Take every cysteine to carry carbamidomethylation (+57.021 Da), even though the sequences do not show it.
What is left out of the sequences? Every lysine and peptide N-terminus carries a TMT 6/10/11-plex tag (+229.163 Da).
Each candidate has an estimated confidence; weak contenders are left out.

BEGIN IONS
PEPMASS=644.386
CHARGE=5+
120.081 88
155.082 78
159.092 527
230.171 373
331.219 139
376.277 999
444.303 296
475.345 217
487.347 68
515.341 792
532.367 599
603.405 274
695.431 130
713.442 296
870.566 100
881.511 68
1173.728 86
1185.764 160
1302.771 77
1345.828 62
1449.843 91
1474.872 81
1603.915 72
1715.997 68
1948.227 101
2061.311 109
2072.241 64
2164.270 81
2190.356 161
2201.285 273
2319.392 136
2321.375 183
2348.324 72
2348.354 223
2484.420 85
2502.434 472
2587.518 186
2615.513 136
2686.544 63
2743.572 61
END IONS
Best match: TLAPTWEELSKKEFPGLAGVK (prob. 99%)
Calculated mass: 3216.8934 Da | Intensity explained: 87% | Backbone bonds with an ion: 16 of 20 | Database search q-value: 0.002 | Organism: Homo sapiens | Neutral mass: 3216.894 Da | Order taken from the database: P4-T5, S10-K12, P15-G16
Peak annotations: Imm-F (120.081) | int. PG (155.082) | Imm-W (159.092) | cleaved tag (230.171) | b1 (331.219) | y1 (376.277) | b2 (444.303) | y2 (475.345) | a3 (487.347) | b3 (515.341) | y3 (532.367) | y4 (603.405) | b5-H2O (695.431) | b5 (713.442) | y7 (870.566) | b6-H2O (881.511) | y12 (1948.227) | y13 (2061.311) | b12 (2072.241) | y14 (2190.356) | b13 (2201.285) | y15 (2319.392) | b14 (2348.354) | b16-H2O (2484.420) | b16 (2502.434) | a17 (2587.518) | b17 (2615.513) | b18 (2686.544) | b19 (2743.572)

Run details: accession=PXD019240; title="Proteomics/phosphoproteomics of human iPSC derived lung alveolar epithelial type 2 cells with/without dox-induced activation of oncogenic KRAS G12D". Sample: Homo sapiens. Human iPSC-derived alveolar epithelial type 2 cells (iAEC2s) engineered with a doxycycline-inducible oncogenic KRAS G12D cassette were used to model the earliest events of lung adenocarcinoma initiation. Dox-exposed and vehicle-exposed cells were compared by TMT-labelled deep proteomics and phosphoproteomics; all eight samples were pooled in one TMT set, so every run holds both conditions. The sample: strain: iPSC line with NKX2-1 GFP and SFTPC tdTomato reporters; material: iPSC-derived alveolar epithelial type 2 cells; genotype: doxycycline-inducible KRAS G12D in AAVS1; extract: whole proteome; tmt mix: doxycycline vs vehicle. Peptides were generated by digestion with trypsin. Tandem mass spectra were obtained on Q Exactive HF-X. The peak lists were processed by MaxQuant, which moves fragments of known charge to their 1+ m/z.